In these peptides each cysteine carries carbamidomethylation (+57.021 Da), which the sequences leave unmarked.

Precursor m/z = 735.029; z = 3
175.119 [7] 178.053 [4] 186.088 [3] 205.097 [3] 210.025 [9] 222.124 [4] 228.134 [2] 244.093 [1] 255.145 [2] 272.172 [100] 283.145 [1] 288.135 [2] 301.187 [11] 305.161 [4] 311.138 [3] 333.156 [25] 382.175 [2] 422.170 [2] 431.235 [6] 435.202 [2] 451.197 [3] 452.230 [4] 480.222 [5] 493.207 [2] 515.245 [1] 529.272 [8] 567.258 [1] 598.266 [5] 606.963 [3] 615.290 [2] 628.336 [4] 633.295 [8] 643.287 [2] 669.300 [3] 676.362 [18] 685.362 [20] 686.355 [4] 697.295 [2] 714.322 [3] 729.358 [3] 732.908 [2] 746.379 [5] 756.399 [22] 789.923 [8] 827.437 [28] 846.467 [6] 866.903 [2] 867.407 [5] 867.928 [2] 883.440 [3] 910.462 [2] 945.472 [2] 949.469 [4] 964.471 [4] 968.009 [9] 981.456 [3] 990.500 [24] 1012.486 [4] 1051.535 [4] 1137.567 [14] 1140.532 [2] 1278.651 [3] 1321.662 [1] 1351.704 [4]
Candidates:
- KLTQSYQDVQEHLSDGAQR - very likely
Chemical formula: C92H147N29O34; Monoisotopic mass: 2202.0665 Da; Cleavages seen: 10 of 18; From protein: Z-ring associated protein G (PA4441, Q9HVX4); Organism: Pseudomonas aeruginosa; Observed mass: 2202.065 Da; Order not fixed by the main ion series: K1-L2, T3-Q4, S5-D8, S14-D15, G16-Q18
Identified fragments:
175.119,y1
431.235,y4
615.290,y6-H2O
633.295,y6
669.300,y12-NH3++
729.358,b12++
746.379,y7
866.903,y15++
883.440,y8
964.471,b8
981.456,y17++
1012.486,y9
1140.532,y10
Probable co-eluting peptide: FGQFYAAGVAADPR [z=2] - b2 205.097, y2 272.172, b3 333.156, b4 480.222, y5 529.272, b5 643.287, y7 685.362, b6 714.322, y8 756.399, y9 827.437, y10 990.500, y11 1137.567

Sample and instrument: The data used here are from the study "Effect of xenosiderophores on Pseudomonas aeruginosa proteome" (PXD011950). The sample under study is from Pseudomonas aeruginosa PAO1. The sample: strain: PAO1; material: cell lysate; medium: iron-starvation medium. enzyme=trypsin. Measurements were performed with Q Exactive as the instrument.